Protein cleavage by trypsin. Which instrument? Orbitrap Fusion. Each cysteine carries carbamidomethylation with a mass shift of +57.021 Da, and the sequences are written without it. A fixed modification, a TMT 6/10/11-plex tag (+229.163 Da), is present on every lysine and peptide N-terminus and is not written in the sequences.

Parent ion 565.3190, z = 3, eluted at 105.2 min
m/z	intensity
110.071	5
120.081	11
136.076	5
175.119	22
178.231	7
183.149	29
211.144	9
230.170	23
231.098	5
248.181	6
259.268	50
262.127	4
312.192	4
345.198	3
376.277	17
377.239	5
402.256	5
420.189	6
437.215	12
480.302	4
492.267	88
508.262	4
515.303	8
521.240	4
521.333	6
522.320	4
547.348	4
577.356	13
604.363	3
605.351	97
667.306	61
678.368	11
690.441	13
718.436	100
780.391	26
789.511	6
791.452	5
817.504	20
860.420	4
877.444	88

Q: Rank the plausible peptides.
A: FDILVPITEFDR (high, 99%)

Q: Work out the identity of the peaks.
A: y1 at 175.12 | y3 at 437.22 | y5 at 667.31 | y6 at 780.39 | y7 at 877.44 | b1 at 377.24 | b2 at 492.27 | b3 at 605.35 | b4 at 718.44 | b5 at 817.50 | y3-NH3 at 420.19 | y7-NH3 at 860.42 | a3 at 577.36 | a4 at 690.44 | a5 at 789.51 | internal PI-CO at 183.15 | internal PI at 211.14 | internal TE at 231.10 | internal PIT at 312.19 | immonium F at 120.08 | tag ion at 230.17

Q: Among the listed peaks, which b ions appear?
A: b1, b2, b3, b4 and b5.

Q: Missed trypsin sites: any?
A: The peptide contains none.